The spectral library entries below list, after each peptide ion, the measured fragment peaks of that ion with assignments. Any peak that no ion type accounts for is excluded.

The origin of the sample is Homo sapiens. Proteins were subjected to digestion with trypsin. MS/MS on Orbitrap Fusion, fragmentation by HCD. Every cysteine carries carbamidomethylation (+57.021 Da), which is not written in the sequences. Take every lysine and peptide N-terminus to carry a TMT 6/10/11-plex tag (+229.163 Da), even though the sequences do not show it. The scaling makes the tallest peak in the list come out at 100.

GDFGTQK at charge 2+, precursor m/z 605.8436
230.17 [100] (tag ion)
259.20 [5] (a1)
287.19 [6] (b1)
376.27 [36] (y1)
402.22 [47] (b2)
504.33 [11] (y2)
521.29 [7] (a3)
549.29 [10] (b3)
596.84 [4] (precursor-H2O^2)
597.34 [5] (precursor-H2O^2 M+1)
662.40 [15] (y4)
679.36 [9] (a5)
707.35 [14] (b5)
807.42 [6] (a6)
809.47 [28] (y5)
817.40 [4] (b6-H2O)
835.41 [14] (b6)
ID confidence: almost certain, 99%